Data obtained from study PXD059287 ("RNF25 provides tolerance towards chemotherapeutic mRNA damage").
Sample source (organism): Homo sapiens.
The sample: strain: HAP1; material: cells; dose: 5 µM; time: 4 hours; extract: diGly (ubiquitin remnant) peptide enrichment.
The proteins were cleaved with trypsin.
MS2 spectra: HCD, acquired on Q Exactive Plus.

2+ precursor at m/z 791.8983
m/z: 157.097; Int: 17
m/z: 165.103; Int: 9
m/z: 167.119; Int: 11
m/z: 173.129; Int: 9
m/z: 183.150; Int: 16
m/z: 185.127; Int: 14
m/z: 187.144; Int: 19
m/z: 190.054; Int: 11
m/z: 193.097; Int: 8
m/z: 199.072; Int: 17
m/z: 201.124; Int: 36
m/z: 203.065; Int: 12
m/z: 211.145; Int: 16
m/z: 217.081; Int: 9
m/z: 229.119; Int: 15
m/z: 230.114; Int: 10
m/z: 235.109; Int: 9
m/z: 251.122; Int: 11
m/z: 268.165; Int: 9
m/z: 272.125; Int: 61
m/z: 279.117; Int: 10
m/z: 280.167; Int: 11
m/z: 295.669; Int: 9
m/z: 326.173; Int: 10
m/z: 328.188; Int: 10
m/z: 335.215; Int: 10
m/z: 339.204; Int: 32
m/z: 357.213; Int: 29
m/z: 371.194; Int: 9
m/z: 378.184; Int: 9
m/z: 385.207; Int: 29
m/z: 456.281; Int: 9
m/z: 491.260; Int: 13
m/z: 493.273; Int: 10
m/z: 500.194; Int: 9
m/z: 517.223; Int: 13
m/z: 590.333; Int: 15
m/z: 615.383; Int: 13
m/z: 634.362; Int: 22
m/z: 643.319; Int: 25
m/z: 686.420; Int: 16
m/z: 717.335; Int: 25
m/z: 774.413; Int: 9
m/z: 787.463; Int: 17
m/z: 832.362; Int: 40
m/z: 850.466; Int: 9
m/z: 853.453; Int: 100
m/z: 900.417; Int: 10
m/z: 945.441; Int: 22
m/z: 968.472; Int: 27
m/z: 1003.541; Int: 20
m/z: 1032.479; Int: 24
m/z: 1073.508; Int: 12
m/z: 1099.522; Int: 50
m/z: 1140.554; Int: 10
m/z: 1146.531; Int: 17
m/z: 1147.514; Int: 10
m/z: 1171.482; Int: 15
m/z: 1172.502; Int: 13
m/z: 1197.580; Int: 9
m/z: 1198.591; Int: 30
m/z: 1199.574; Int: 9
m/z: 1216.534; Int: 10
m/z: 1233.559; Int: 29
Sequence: GVDIVMDPLGGSDTAK(+8.01)
Confidence: high
PTMs: a heavy SILAC label on K16
Molecular formula: C60[13C]6H111N15[15N]2O25S
Matched intensity: 34%
Bond coverage: 7 of 15
Source protein: Synaptic vesicle membrane protein VAT-1 homolog (VAT1, Q99536)
Order not shown by the fragments: G1-V2, P8-L9, G10-K16
Ion assignments:
  643.319 y7
  853.453 y9
  968.472 y10
  1099.522 y11
  1198.591 y12
  157.097 b2
  272.125 b3
  385.207 b4
  357.213 a4
  268.165 internal-PLG
  326.173 internal-DPL
  328.188 internal-VDI